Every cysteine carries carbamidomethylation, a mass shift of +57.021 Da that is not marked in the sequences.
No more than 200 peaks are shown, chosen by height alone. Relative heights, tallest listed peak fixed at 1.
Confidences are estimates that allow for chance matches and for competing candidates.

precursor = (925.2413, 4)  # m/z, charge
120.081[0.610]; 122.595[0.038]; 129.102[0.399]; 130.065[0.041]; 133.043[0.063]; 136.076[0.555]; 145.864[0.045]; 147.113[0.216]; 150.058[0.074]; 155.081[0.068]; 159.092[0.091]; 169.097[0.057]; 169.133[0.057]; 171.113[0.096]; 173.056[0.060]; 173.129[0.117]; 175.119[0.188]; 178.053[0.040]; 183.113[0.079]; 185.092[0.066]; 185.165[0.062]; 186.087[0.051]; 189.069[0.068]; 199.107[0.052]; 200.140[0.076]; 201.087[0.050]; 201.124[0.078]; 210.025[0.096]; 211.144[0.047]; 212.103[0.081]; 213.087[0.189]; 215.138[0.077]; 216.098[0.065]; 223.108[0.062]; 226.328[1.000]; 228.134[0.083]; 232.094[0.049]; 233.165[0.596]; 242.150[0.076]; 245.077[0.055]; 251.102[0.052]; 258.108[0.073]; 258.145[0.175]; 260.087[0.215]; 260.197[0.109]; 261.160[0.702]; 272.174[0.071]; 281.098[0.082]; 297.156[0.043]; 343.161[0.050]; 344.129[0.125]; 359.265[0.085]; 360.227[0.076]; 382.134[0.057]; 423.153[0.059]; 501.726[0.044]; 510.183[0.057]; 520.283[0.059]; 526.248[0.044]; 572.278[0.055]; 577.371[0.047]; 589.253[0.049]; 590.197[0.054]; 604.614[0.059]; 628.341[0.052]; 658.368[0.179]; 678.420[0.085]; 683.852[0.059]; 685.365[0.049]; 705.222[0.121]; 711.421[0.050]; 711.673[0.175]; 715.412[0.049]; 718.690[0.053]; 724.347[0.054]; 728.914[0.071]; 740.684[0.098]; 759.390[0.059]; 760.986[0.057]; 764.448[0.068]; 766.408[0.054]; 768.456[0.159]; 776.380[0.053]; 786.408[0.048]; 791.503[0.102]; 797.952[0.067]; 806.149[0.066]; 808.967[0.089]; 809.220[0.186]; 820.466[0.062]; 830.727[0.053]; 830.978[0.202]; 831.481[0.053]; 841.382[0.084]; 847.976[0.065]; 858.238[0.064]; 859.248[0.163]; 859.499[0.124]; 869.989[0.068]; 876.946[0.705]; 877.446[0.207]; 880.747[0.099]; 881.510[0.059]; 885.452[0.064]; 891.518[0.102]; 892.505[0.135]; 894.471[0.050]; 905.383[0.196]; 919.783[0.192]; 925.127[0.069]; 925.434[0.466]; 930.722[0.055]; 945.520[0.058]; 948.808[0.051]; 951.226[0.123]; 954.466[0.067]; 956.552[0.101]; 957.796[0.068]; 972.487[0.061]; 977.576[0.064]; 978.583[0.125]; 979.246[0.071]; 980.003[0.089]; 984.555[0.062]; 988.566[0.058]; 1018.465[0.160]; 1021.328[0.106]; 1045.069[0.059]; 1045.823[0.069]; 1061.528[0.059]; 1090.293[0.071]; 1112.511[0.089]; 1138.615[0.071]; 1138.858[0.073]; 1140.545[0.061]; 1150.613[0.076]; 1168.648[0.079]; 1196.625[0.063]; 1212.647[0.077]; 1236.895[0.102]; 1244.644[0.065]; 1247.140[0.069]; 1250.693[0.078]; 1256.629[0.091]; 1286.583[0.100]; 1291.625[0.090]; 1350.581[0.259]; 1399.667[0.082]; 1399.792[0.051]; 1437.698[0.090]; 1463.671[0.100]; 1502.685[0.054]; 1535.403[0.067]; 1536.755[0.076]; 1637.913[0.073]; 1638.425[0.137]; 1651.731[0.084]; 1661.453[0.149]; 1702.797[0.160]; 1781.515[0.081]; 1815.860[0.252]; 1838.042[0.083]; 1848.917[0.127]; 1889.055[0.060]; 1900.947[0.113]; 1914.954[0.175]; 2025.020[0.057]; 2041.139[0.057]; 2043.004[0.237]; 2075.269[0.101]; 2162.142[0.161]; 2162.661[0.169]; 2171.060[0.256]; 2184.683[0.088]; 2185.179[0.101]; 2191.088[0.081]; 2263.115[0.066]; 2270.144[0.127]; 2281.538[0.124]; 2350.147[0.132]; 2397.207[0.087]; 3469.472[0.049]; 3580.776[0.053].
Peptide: LFLKKPTETQELVQQVLSLATQDSDNPDLRDR (confidence 90%)
Chemical formula: C160H265N45O55; Theoretical neutral mass: 3696.9323 Da; Mass error: +1.0 ppm; Cleavages seen: 12 of 31; Protein match: AP-1 complex subunit beta-1 (Ap1b1, P52303); Location: 491-522; Organism: Rattus norvegicus; Observed mass: 3696.936 Da
Peak annotations: Imm-F (120.081), y1 (175.119), a2 (233.165), b2 (261.160), b11++ (658.368), y19+++ (724.347), b13++ (764.448), y7 (885.452), b15++ (892.505), y22++ (1256.629), y13 (1502.685), b14-H2O (1637.913), y15 (1702.797), y16 (1815.860), y17 (1914.954), y18-H2O (2025.020), y18 (2043.004), y19 (2171.060), y20 (2270.144)
Likely also present: DGSYSAFGDHNGQGQGNTWLTAFVLK, 3+, precursor 924.10. Ions: y1 (147.113), b2 (173.056), b3 (260.087), y2 (260.197), y3 (359.265), b4 (423.153), b5 (510.183), y5 (577.371), y6 (678.420), y7 (791.503), y8 (977.576)

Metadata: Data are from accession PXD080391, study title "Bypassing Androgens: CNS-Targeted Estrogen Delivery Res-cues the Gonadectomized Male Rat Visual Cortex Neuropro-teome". Material from Rattus norvegicus was analysed. Conditions of this sample: strain: Brown Norway; material: visual cortex; treatment: orchiectomy. The protease used was trypsin. Measurements were performed with Orbitrap Exploris 480 as the instrument.